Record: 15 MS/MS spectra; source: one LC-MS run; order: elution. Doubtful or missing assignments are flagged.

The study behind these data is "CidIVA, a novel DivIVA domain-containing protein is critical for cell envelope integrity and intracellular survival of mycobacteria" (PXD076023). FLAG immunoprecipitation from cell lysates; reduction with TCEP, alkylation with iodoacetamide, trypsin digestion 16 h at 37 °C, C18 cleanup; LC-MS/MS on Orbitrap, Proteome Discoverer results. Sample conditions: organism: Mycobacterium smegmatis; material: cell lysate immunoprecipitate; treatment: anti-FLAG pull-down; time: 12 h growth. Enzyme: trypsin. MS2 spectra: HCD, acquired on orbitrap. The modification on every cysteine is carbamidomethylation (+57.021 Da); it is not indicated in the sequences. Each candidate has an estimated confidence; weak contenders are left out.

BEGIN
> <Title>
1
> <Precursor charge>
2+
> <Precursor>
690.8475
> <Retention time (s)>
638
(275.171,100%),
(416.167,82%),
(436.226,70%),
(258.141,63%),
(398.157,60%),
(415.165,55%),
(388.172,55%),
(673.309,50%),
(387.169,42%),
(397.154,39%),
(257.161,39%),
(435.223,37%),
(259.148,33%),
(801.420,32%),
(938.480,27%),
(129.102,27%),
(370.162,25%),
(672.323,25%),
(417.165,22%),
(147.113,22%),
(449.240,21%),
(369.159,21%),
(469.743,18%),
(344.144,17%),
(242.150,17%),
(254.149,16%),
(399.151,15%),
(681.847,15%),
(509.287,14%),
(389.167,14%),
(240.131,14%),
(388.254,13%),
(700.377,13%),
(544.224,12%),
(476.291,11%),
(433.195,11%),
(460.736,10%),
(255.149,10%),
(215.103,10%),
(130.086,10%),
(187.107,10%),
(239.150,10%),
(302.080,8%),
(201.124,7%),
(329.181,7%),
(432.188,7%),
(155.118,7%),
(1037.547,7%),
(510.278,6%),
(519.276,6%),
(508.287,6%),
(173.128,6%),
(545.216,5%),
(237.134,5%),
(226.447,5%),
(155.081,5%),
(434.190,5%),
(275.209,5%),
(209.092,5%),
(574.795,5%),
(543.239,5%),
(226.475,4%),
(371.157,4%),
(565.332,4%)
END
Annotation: y7 = 801.420, y8 = 938.480, y8++ = 469.743, b3 = 344.144, precursor-H2O++ = 681.847, y6 = 700.377, y8-H2O++ = 460.736, b2 = 215.103, a2 = 187.107, y9 = 1037.547, y9++ = 519.276, y10-H2O++ = 574.795
Leading candidate: DVEVHTAQTQPR
Estimated confidence: 75%
Neutral mass: 1379.680 Da

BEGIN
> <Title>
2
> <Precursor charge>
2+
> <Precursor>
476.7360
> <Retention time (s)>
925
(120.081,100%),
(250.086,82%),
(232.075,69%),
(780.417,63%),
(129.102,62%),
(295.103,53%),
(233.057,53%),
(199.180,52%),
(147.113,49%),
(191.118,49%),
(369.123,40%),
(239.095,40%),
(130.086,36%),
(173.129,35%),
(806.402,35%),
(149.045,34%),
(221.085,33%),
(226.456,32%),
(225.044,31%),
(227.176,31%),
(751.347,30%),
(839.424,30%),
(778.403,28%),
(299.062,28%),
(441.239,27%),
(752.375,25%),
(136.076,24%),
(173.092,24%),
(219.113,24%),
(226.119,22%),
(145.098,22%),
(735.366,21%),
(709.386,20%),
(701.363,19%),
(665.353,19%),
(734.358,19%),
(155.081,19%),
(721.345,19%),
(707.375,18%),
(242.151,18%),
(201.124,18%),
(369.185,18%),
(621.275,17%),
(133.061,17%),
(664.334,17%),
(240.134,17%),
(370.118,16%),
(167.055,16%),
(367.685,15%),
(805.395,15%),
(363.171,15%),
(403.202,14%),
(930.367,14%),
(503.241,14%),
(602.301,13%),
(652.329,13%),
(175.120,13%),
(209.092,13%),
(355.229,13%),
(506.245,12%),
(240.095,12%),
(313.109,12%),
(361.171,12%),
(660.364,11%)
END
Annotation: immonium F = 120.081, a2 = 191.118, b2 = 219.113, y6 = 734.358, b6 = 721.345, y3 = 369.185, y5 = 621.275, y1 = 133.061, y6++ = 367.685, y7 = 805.395, y7++ = 403.202, y4 = 506.245, b6++ = 361.171
Leading candidate: FALDHHVN
Estimated confidence: 95%
Elemental formula: C43H61N13O12
Calculated monoisotopic mass: 951.4563 Da
Neutral mass: 951.457 Da

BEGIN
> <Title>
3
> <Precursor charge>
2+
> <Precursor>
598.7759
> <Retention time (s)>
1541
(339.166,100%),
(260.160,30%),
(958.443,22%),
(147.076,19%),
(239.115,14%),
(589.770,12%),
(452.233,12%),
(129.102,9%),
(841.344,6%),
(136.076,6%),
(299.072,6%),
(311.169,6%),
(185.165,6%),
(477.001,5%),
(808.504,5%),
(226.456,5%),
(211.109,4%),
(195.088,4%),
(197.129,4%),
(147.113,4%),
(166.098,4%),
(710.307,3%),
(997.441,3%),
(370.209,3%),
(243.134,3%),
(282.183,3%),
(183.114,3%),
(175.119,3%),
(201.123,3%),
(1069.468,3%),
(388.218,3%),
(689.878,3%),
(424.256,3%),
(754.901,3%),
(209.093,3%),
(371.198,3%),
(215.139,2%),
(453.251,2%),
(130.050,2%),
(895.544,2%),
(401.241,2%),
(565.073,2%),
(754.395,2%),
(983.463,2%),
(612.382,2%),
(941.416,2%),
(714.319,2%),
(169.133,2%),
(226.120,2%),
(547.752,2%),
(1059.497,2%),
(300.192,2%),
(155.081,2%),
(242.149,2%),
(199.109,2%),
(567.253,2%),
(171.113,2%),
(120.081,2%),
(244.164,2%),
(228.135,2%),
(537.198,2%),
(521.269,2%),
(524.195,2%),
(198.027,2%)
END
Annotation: precursor-NH3++ = 589.770, y7 = 841.344, y6 = 710.307, y9 = 997.441, y1 = 175.119, y10++ = 547.752, b2 = 199.109, a2 = 171.113, immonium F = 120.081, a3 = 228.135
Leading candidate: TPGVMGSDEFR isolated at M+1
Estimated confidence: 65%
Neutral mass: 1195.537 Da (M+1 peak)

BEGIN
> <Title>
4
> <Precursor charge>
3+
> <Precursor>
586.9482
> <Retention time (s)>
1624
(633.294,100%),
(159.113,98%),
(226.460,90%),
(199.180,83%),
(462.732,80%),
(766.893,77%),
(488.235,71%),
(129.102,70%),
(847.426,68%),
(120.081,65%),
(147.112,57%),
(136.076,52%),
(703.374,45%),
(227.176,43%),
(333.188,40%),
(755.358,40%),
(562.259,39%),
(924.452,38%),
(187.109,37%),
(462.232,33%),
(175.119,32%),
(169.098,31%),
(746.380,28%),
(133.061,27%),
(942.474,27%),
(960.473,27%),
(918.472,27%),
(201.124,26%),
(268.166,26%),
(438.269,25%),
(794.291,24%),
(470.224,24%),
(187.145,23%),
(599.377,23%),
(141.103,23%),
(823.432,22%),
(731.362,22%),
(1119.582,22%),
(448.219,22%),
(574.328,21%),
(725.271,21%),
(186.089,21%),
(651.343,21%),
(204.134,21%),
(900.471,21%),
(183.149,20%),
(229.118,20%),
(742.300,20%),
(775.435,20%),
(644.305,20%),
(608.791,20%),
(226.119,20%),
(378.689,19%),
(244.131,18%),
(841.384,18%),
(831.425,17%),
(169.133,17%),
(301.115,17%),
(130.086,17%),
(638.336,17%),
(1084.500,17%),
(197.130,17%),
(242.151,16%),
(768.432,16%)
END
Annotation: y6 = 633.294, y8 = 847.426, y3 = 333.188, y5 = 562.259, y1 = 175.119, y7 = 746.380, y9 = 918.472, y4 = 448.219, b7-NH3 = 725.271, b2 = 186.089, b7 = 742.300, b3 = 301.115
Leading candidate: ANDPTENVATIANN[Deamidated]GTR
Estimated confidence: 98%
Elemental formula: C70H115N23O30
Calculated monoisotopic mass: 1757.8180 Da
Neutral mass: 1757.823 Da

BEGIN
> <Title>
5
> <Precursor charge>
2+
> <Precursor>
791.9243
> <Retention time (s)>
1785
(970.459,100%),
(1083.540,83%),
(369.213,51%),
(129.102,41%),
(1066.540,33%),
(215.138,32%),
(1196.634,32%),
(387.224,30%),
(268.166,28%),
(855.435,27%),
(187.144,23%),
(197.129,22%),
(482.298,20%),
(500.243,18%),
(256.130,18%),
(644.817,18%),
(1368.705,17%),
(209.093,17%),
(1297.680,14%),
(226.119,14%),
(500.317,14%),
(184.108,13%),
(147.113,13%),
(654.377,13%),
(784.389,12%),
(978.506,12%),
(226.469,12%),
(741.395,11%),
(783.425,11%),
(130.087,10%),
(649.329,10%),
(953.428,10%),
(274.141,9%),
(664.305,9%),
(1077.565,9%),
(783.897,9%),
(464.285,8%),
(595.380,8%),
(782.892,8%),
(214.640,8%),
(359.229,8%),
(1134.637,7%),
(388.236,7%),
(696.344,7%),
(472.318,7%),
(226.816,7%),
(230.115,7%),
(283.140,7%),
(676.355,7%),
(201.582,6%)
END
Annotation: y8 = 970.459, y9 = 1083.540, b4-H2O = 369.213, y1-H2O = 129.102, b2 = 215.138, y10 = 1196.634, b4 = 387.224, b3-H2O = 268.166, y7 = 855.435, a2 = 187.144, b2-H2O = 197.129, b5-H2O = 482.298, y4 = 500.243, internal TAT-H2O = 256.130, y12 = 1368.705, y11 = 1297.680, b5 = 500.317, y1 = 147.113, y6 = 741.395, precursor-NH3++ = 783.425, y1-NH3 = 130.087, y11++ = 649.329, y8-NH3 = 953.428, internal TAT = 274.141, b6-H2O = 595.380, a4 = 359.229, internal QT = 230.115, y12-NH3++ = 676.355
Leading candidate: ITATLLN[Deamidated]NLQTHDK
Estimated confidence: 90%
Other contenders: ITATLLNN[Deamidated]LQTHDK - 5%
These differ only in where the modification sits.
Elemental formula: C68H115N19O24
Calculated monoisotopic mass: 1581.8362 Da
Neutral mass: 1581.834 Da

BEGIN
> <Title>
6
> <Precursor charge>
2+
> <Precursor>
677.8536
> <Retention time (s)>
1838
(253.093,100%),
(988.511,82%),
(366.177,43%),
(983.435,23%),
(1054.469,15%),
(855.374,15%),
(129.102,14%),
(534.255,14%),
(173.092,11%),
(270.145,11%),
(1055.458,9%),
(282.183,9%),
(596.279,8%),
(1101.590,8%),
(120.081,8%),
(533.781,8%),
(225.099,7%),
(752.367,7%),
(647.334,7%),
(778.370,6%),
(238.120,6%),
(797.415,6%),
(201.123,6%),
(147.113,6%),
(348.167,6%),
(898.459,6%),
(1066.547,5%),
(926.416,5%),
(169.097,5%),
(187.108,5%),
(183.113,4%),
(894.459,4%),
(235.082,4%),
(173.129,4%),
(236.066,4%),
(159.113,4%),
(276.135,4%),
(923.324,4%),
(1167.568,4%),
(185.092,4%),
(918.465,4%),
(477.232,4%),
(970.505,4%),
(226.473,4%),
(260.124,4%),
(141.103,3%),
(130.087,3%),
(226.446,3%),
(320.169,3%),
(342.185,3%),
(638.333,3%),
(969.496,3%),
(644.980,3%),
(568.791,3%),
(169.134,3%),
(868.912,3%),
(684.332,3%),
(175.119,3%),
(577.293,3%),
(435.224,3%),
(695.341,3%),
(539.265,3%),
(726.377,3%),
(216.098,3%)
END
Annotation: b2 = 253.093, y10 = 988.511, b3 = 366.177, y1-H2O = 129.102, y6 = 534.255, y11 = 1101.590, a2 = 225.099, y7 = 647.334, y8 = 778.370, y1 = 147.113, b3-H2O = 348.167, b2-H2O = 235.082, y5 = 477.232, y10-H2O = 970.505, y1-NH3 = 130.087, internal PLM = 342.185
Leading candidate: DHIPLMIGGSGEK isolated at M+1
Estimated confidence: 90%
Elemental formula: C58H96N16O19S
Calculated monoisotopic mass: 1352.6758 Da
Neutral mass: 1353.693 Da (M+1 peak)

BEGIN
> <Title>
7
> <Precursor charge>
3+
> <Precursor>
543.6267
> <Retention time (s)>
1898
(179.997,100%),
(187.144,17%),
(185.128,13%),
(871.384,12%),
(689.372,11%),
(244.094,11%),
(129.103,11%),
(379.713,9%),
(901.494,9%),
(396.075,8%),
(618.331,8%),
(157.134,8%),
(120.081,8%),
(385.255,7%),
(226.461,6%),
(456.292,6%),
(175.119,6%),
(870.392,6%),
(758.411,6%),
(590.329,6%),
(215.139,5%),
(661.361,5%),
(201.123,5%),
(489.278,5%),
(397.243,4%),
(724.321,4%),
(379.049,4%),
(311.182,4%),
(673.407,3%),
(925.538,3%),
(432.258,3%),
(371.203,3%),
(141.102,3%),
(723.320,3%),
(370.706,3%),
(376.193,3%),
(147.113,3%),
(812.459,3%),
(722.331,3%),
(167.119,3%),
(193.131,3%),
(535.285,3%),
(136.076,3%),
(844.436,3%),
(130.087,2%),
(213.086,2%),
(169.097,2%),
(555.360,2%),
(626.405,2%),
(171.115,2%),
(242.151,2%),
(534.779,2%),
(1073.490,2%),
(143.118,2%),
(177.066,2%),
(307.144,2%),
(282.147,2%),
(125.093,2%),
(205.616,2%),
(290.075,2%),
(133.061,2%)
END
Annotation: b2 = 185.128, a2 = 157.134, y3 = 385.255, y4 = 456.292, y1 = 175.119, y9 = 925.538, y8 = 812.459, b2-H2O = 167.119, y3++ = 193.131, immonium Y = 136.076, y5 = 555.360, y6 = 626.405
Leading candidate: IAM[Oxidation]YHALGEAVAPIR isolated at M+1
Estimated confidence: 98%
Elemental formula: C73H118N20O20S
Calculated monoisotopic mass: 1626.8552 Da
Neutral mass: 1627.858 Da (M+1 peak)

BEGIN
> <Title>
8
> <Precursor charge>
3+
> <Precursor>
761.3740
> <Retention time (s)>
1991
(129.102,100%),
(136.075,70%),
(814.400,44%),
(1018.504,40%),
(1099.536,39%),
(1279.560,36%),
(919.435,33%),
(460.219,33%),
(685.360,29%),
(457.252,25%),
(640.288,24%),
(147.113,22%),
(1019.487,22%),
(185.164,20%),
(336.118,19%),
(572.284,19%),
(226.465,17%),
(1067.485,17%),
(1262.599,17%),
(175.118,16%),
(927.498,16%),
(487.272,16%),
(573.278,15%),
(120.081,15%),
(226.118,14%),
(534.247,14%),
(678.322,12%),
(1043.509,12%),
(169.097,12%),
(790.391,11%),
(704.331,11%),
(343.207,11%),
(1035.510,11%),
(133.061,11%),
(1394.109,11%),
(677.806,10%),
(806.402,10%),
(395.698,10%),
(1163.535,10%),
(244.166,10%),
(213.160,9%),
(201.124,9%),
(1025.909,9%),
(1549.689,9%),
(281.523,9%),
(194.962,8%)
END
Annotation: immonium Y = 136.075, y7 = 814.400, b9 = 1018.504, y10 = 1099.536, b8 = 919.435, b8++ = 460.219, y6 = 685.360, y4 = 457.252, internal YGD = 336.118, y5 = 572.284, y11 = 1262.599, y1 = 175.118, y8 = 927.498, b4 = 487.272, internal PA = 169.097, b7 = 790.391, y3 = 343.207, b7++ = 395.698, b10-H2O = 1163.535
Leading candidate: LHHVSTDEVYGDLELDNPAR isolated at M+2
Estimated confidence: 99%
Elemental formula: C98H150N28O35
Calculated monoisotopic mass: 2279.0818 Da
Neutral mass: 2281.100 Da (M+2 peak)

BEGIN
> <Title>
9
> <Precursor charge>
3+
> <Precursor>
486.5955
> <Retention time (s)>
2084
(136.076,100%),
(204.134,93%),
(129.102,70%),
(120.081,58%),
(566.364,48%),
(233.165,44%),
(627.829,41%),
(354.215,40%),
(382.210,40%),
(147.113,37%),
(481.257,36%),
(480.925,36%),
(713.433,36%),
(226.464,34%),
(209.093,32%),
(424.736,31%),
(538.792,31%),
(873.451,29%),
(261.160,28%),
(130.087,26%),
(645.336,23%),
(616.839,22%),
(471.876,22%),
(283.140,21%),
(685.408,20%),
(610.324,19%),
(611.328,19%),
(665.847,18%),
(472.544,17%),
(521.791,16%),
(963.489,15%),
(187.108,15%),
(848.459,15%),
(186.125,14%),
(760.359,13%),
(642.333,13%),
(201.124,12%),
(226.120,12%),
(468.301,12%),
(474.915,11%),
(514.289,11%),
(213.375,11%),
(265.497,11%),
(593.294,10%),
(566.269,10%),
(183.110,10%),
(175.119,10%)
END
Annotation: immonium Y = 136.076, y2 = 204.134, y1-H2O = 129.102, b11++ = 627.829, a4 = 354.215, b4 = 382.210, y1 = 147.113, precursor-NH3+++ isotope = 481.257, precursor-NH3+++ = 480.925, b2-NH3 = 209.093, y7++ = 424.736, y9++ = 538.792, y1-NH3 = 130.087, y11++ = 616.839, b3 = 283.140, y6 = 685.408, b6 = 610.324, b9++ = 521.791, y8 = 963.489, y2-NH3 = 187.108, y7 = 848.459, y2-H2O = 186.125, b2 = 226.120, b6-NH3 = 593.294
Leading candidate: KN[Ammonia-loss]GVLDYLRPDGK
Estimated confidence: 75%
Neutral mass: 1456.765 Da

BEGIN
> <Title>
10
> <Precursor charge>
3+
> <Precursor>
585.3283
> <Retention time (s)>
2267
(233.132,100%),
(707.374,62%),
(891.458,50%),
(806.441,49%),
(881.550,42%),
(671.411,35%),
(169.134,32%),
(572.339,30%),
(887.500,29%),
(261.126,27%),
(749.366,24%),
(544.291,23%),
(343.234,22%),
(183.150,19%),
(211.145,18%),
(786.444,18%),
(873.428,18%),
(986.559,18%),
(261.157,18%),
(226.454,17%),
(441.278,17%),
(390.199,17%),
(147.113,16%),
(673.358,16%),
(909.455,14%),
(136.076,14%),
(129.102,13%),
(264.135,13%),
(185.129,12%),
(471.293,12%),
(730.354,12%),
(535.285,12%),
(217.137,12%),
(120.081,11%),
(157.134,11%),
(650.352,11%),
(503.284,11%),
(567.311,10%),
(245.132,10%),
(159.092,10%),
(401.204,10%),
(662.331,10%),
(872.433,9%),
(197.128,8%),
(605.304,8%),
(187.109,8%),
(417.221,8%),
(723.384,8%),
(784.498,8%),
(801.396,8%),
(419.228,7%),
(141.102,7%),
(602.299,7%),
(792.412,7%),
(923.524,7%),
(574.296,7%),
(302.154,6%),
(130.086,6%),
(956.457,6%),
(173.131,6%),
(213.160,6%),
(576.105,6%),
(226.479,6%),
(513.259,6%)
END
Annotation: y9 = 881.550, y7 = 671.411, y6 = 572.339, y3 = 343.234, y9++ = 441.278, y1 = 147.113, y1-H2O = 129.102, y5 = 471.293, b8 = 730.354, a2 = 217.137, b2 = 245.132, b10 = 872.433, y8 = 784.498, b9 = 801.396, b6 = 602.299, b3 = 302.154, y1-NH3 = 130.086
Leading candidate: MLGTQAAGAAPLVTGAPVK isolated at M+1
Estimated confidence: 99%
Elemental formula: C77H133N21O23S
Calculated monoisotopic mass: 1751.9604 Da
Neutral mass: 1752.963 Da (M+1 peak)

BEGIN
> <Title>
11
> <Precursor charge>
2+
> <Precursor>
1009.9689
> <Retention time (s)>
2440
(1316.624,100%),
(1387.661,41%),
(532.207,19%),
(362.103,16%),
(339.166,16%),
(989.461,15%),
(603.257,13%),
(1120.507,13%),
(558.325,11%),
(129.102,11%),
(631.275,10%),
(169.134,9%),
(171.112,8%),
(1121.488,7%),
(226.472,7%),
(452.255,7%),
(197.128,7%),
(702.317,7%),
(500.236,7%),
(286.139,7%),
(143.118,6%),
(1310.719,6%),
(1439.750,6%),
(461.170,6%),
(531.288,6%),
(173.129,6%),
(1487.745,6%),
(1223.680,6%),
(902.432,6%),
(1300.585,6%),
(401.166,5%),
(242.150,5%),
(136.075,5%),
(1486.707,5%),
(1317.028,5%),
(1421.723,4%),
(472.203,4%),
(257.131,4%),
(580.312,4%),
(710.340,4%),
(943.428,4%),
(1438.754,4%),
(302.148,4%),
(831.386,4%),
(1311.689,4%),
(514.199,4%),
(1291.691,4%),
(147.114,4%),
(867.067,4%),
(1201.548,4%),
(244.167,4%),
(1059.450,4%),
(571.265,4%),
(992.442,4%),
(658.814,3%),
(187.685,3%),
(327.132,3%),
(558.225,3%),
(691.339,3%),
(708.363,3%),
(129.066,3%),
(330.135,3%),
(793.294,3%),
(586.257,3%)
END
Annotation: y12 = 1316.624, y13 = 1387.661, b5 = 532.207, internal MDD = 362.103, y9 = 989.461, y10 = 1120.507, b6 = 631.275, internal PV-CO = 169.134, b2 = 171.112, internal PV = 197.128, b7 = 702.317, internal DVA = 286.139, a2 = 143.118, internal VMDD = 461.170, y4 = 531.288, y8 = 902.432, internal DDVA = 401.166, internal DNLE = 472.203, b3 = 302.148, y7 = 831.386, b5-H2O = 514.199, y11-H2O = 1201.548, y12++ = 658.814
Leading candidate: AVMDDVAPVMSANADNLER isolated at M+1
Estimated confidence: 99%
Elemental formula: C82H136N24O31S2
Calculated monoisotopic mass: 2016.9245 Da
Neutral mass: 2017.923 Da (M+1 peak)

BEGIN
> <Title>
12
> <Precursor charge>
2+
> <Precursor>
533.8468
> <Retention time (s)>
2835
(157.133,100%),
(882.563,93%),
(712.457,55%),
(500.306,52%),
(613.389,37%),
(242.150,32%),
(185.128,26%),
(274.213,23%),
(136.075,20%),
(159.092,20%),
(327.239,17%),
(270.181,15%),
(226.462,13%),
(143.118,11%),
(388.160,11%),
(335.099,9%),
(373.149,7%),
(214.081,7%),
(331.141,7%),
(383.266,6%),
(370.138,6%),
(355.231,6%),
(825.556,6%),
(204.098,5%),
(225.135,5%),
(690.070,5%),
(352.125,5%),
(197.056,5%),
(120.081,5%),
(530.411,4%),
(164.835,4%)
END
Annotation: a2 = 157.133, y8 = 882.563, y6 = 712.457, y4 = 500.306, y5 = 613.389, b3 = 242.150, b2 = 185.128, y2 = 274.213, a4 = 327.239, internal GLV = 270.181, y1-H2O = 143.118, internal IGLV = 383.266, b4 = 355.231
Leading candidate: AIGLVLPELK[Methyl]
Estimated confidence: 85%
Elemental formula: C51H91N11O13
Calculated monoisotopic mass: 1065.6798 Da
Neutral mass: 1065.679 Da

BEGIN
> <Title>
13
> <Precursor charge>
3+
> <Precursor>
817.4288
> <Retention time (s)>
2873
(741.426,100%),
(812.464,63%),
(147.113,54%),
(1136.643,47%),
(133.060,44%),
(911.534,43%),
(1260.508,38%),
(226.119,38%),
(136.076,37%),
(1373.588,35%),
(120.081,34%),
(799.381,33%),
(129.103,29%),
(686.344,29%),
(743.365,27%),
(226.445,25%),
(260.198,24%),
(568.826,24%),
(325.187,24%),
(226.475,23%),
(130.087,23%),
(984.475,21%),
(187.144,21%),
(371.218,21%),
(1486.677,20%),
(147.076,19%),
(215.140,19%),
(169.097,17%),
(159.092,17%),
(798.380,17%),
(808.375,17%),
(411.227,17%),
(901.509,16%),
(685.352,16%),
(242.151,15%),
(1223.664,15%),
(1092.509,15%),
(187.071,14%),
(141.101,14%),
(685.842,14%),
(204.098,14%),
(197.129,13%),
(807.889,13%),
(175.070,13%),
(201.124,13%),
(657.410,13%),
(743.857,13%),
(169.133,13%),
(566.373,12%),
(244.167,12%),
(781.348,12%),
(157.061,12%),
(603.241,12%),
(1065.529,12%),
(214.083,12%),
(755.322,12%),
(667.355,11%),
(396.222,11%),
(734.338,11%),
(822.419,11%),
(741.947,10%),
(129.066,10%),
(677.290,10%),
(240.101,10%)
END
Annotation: y7 = 741.426, y8 = 812.464, y11 = 1136.643, y9 = 911.534, b8-H2O isotope = 799.381, y11++ = 568.826, internal PQV = 325.187, b10 = 984.475, a2 = 187.144, y7++ = 371.218, b2 = 215.140, b8-H2O = 798.380, internal PALE = 411.227, b7 = 685.352, y12 = 1223.664, b2-H2O = 197.129, a3 = 244.167, internal PQVA = 396.222
Leading candidate: TLGDVQAMPALESPQVAPVAEAVR isolated at M+1
Estimated confidence: 90%
Elemental formula: C106H177N29O35S
Calculated monoisotopic mass: 2448.2683 Da
Neutral mass: 2449.265 Da (M+1 peak)

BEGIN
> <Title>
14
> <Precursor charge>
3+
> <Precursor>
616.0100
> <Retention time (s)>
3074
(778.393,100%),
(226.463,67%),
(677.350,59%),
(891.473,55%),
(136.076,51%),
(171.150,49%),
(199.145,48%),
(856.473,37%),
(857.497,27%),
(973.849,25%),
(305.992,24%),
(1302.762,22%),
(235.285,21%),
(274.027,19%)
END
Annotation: y7 = 778.393, y6 = 677.350, y8 = 891.473, a2 = 171.150, b2 = 199.145, b9 = 856.473
Leading candidate: VVASGLLTDVLTSENLSK
Estimated confidence: 90%
Elemental formula: C80H140N20O29
Calculated monoisotopic mass: 1845.0095 Da
Neutral mass: 1845.008 Da

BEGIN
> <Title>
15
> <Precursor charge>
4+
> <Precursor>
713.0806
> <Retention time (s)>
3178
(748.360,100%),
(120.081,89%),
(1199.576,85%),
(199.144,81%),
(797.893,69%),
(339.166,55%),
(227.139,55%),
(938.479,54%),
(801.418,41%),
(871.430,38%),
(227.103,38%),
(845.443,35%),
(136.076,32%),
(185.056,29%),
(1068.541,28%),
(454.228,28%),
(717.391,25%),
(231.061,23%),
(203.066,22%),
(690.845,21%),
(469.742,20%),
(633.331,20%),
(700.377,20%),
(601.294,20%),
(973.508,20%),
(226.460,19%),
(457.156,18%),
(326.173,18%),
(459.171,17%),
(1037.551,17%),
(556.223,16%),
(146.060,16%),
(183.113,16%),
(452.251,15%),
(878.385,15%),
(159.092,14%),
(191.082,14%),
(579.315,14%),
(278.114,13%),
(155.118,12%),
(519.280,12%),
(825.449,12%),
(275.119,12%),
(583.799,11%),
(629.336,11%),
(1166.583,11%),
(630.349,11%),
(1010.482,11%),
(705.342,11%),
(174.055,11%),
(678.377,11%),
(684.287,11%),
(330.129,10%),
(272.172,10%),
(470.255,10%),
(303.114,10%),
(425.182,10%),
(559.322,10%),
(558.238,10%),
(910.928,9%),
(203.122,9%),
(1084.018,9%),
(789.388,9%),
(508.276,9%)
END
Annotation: y13++ = 748.360, immonium F = 120.081, y14++ = 797.893, y8 = 938.479, y7 = 801.418, y15++ = 871.430, internal PE = 227.103, internal PEVQ = 454.228, b2 = 231.061, a2 = 203.066, y12++ = 690.845, y8++ = 469.742, y11++ = 633.331, y6 = 700.377, internal PEVQF = 601.294, b4 = 457.156, internal PEV = 326.173, internal DDVE = 459.171, y9 = 1037.551, b5 = 556.223, immonium W = 159.092, internal SW[Trp->Kynurenin] = 278.114, y9++ = 519.280, y10++ = 583.799, y5 = 629.336, y10 = 1166.583, b6 = 684.287, internal VDD = 330.129, y2 = 272.172, internal FSW[Trp->Kynurenin] = 425.182, y14-NH3++ = 789.388
Leading candidate: DDPEVQFSW[Trp->Kynurenin]FVDDVEVHTAQTQPR
Estimated confidence: 85%
Elemental formula: C125H181N33O44
Calculated monoisotopic mass: 2848.2940 Da
Neutral mass: 2848.293 Da